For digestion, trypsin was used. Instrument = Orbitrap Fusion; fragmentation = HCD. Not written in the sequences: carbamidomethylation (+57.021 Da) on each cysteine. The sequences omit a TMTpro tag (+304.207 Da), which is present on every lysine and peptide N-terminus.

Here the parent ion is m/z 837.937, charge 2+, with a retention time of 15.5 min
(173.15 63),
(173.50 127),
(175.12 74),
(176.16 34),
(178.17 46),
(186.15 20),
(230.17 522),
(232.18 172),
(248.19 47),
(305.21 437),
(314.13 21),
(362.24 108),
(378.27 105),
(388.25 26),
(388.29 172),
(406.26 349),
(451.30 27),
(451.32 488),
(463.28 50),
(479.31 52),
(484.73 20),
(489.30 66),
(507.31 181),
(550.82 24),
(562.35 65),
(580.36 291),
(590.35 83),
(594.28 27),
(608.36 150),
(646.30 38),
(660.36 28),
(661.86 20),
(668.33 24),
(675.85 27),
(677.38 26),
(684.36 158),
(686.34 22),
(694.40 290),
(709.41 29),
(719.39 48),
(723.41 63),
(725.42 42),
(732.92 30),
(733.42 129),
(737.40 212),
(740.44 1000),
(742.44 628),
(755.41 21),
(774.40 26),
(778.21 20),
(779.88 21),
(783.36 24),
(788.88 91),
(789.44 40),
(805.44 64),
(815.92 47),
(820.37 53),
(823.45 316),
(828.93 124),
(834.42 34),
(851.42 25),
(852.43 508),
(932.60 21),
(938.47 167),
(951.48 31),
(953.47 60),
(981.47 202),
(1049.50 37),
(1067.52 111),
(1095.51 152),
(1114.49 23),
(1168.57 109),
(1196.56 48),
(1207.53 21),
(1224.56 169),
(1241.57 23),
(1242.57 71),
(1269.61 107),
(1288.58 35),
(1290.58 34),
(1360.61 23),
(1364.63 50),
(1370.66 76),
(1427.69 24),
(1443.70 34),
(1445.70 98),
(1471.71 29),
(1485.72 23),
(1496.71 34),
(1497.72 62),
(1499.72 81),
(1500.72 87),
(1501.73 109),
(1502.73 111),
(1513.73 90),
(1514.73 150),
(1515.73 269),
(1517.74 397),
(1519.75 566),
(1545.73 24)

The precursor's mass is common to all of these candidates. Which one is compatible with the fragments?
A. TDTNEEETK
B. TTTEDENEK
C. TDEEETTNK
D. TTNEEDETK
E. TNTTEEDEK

B, peptide TTTEDENEK. The b and y ion matches total 4 for A, 16 for B, 4 for C, 6 for D and 7 for E.

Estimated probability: 0.99
Assigned peaks: {"intact tag": 305.21, "a1": 378.27, "b1": 406.26, "y1": 451.32, "a2": 479.31, "b2-H2O": 489.30, "b2": 507.31, "y2-H2O": 562.35, "y2": 580.36, "b3-H2O": 590.35, "b3": 608.36, "y3-NH3": 677.38, "y3": 694.40, "a4": 709.41, "b4-H2O": 719.39, "b4": 737.40, "y4-H2O": 805.44, "y4": 823.45, "p-H2O²⁺": 828.93, "b5-H2O": 834.42, "b5": 852.43, "y5": 938.47, "a6": 953.47, "b6": 981.47, "y6-H2O": 1049.50, "y6": 1067.52, "b7": 1095.51, "y7": 1168.57, "a8": 1196.56, "b8-NH3": 1207.53, "b8": 1224.56, "y8": 1269.61}